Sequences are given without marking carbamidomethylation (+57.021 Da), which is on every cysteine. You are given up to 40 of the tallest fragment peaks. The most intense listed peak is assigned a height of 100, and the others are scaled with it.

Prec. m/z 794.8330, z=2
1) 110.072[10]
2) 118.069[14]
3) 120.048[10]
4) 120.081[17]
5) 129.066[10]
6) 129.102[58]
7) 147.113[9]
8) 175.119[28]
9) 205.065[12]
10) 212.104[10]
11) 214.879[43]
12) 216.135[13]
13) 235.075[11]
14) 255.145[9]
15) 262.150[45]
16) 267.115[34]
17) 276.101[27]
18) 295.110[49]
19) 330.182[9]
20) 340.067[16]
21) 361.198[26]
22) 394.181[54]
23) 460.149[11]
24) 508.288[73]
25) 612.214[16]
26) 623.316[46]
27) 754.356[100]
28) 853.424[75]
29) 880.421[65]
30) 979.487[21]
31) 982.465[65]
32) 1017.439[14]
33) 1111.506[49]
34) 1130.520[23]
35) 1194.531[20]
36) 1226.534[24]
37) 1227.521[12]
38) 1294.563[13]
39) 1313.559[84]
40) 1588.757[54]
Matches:
* AGM[Oxidation]SDEEVMDFVSR (99%)
Mass error: -1.9 ppm
Intensity explained: 54%
Bonds covered: 11 of 13
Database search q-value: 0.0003
Protein match: Phosphoribulokinase/uridine kinase domain-containing protein (LOC100840924, I1HQF4)
Protein positions: 368-381
Species: Brachypodium distachyon
Neutral mass: 1587.651 Da
Peaks accounted for: 120.081 is immonium F, 129.066 is b2, 175.119 is y1, 205.065 is int(GM[Oxidation]), 212.104 is b3-CH4SO, 235.075 is int(M[Oxidation]S), 262.150 is y2, 276.101 is b3, 460.149 is b5-H2O, 508.288 is y4, 623.316 is y5, 754.356 is y6, 853.424 is y7, 982.465 is y8, 1111.506 is y9, 1226.534 is y10, 1313.559 is y11

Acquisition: Material from Brachypodium distachyon was analysed. Conditions of this sample: material: leaf; health: healthy; extract: co-immunoprecipitation eluate, in-gel trypsin digest. Digestion: trypsin. The mass spectrometer was Q Exactive HF. Note that fragments of known charge are reported as if singly charged.